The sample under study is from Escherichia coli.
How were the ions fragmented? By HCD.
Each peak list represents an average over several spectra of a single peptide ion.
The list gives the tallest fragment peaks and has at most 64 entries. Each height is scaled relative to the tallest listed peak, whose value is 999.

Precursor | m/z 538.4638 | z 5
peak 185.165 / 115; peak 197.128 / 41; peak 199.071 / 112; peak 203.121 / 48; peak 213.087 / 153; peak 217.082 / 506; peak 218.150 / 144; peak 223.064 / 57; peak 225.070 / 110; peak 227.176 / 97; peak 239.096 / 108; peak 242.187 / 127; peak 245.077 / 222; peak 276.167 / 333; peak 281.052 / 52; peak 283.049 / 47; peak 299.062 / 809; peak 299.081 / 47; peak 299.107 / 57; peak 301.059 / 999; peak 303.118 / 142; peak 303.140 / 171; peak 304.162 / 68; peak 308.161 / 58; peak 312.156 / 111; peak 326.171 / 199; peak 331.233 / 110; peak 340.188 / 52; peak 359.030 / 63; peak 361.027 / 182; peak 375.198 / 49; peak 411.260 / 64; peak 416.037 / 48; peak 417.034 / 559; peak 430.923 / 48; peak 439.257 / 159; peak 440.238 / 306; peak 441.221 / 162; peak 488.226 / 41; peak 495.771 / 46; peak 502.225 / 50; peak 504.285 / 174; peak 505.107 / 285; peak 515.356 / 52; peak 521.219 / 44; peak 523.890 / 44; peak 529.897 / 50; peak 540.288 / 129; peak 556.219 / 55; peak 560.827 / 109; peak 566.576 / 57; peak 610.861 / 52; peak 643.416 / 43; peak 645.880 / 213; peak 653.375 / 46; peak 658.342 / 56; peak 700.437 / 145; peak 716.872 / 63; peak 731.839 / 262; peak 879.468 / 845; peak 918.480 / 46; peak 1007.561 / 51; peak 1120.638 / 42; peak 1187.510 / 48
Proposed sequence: DEN[+0.9840]GIWHGEETEAVLKPEIVHER
P(correct): 99%
Other candidates: none found
Modified residues: deamidation on N3 | Explained intensity: 34% | Protein's organism: Escherichia coli
Fragment matches:
peak 185.165 / 115 <n/a>; peak 197.128 / 41 <n/a>; peak 199.071 / 112 <n/a>; peak 203.121 / 48 <n/a>; peak 213.087 / 153 <n/a>; peak 217.082 / 506 <a_2>; peak 218.150 / 144 <n/a>; peak 223.064 / 57 <n/a>; peak 225.070 / 110 <n/a>; peak 227.176 / 97 <n/a>; peak 239.096 / 108 <n/a>; peak 242.187 / 127 <n/a>; peak 245.077 / 222 <b_2>; peak 276.167 / 333 <n/a>; peak 281.052 / 52 <n/a>; peak 283.049 / 47 <n/a>; peak 299.062 / 809 <n/a>; peak 299.081 / 47 <n/a>; peak 299.107 / 57 <n/a>; peak 301.059 / 999 <n/a>; peak 303.118 / 142 <n/a>; peak 303.140 / 171 <n/a>; peak 304.162 / 68 <y_2>; peak 308.161 / 58 <n/a>; peak 312.156 / 111 <n/a>; peak 326.171 / 199 <n/a>; peak 331.233 / 110 <n/a>; peak 340.188 / 52 <PEI internal>; peak 359.030 / 63 <n/a>; peak 361.027 / 182 <n/a>; peak 375.198 / 49 <n/a>; peak 411.260 / 64 <n/a>; peak 416.037 / 48 <n/a>; peak 417.034 / 559 <n/a>; peak 430.923 / 48 <y_11^3>; peak 439.257 / 159 <PEIV internal>; peak 440.238 / 306 <y_7^2>; peak 441.221 / 162 <y_3>; peak 488.226 / 41 <n/a>; peak 495.771 / 46 <y_8-NH3^2>; peak 502.225 / 50 <n/a>; peak 504.285 / 174 <y_8^2>; peak 505.107 / 285 <n/a>; peak 515.356 / 52 <n/a>; peak 521.219 / 44 <n/a>; peak 523.890 / 44 <n/a>; peak 529.897 / 50 <n/a>; peak 540.288 / 129 <y_4>; peak 556.219 / 55 <n/a>; peak 560.827 / 109 <y_9^2>; peak 566.576 / 57 <n/a>; peak 610.861 / 52 <n/a>; peak 643.416 / 43 <n/a>; peak 645.880 / 213 <y_11^2>; peak 653.375 / 46 <y_5>; peak 658.342 / 56 <y_17^3>; peak 700.437 / 145 <n/a>; peak 716.872 / 63 <n/a>; peak 731.839 / 262 <n/a>; peak 879.468 / 845 <y_7>; peak 918.480 / 46 <y_16^2>; peak 1007.561 / 51 <y_8>; peak 1120.638 / 42 <y_9>; peak 1187.510 / 48 <n/a>